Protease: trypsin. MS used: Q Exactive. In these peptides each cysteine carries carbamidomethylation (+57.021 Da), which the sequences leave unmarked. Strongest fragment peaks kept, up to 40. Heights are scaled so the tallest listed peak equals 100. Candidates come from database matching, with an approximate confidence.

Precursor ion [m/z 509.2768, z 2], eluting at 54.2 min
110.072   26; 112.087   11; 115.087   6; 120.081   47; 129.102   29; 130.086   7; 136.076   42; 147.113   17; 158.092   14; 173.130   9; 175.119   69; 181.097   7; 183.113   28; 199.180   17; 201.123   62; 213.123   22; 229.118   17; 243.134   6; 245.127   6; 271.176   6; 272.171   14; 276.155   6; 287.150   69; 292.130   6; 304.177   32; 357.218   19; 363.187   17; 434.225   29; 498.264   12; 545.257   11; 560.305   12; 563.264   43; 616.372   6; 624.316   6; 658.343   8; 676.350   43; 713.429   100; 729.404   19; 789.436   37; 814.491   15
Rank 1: EVLLEASEK
Confidence: almost certain, 99%
PTMs: none; Formula: C44H76N10O17; Calculated mass: 1016.5390 Da; Mass error: +0.1 ppm; Precursor neutral mass: 1016.539 Da
Ions assigned: y1-H2O = 129.102; y1-NH3 = 130.086; y1 = 147.113; a2 = 201.123; b2 = 229.118; y2 = 276.155; y3 = 363.187; y4 = 434.225; y5-H2O = 545.257; y5 = 563.264; y6-H2O = 658.343; y6 = 676.350; y7 = 789.436